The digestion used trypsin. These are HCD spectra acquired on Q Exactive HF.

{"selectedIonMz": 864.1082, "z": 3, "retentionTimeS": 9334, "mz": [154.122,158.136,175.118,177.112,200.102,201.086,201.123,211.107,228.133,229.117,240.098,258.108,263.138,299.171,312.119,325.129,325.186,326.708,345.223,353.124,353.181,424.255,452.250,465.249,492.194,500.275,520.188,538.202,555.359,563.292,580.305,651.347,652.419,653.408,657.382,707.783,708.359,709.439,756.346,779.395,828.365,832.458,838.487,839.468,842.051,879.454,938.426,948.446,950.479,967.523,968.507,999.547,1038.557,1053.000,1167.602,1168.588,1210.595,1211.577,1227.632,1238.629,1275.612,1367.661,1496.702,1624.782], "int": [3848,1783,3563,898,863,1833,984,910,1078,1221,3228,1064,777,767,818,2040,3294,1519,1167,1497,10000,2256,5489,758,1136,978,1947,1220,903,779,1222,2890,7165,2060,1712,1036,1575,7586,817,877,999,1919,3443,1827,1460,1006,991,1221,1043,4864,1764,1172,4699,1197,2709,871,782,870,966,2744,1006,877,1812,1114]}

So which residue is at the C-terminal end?
R (arginine).

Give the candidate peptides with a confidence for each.
QQLVQAGAGIQEEAEAEEGPPLGLR 99%

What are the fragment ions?
353.181	b3-NH3
709.439	y7
652.419	y6
452.250	b4-NH3
967.523	y9
1038.557	y10
175.118	y1
838.487	y8
240.098	b2-NH3
651.347	b6-NH3
1238.629	y12
1167.602	y11
201.086	EA internal
1496.702	y14
708.359	b7-NH3
326.708	y6²⁺
580.305	b5-NH3
1053.000	y21-NH3²⁺
345.223	y3
1624.782	y15
228.133	VQ internal
258.108	QE internal
950.479	y9-NH3
555.359	y5
779.395	b8-NH3
1367.661	y13
200.102	QA internal
299.171	VQA internal

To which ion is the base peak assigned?
The identity of the m/z 353.181 peak is b3-NH3: the first 3 residues (QQL), charge 1+ after loss of ammonia.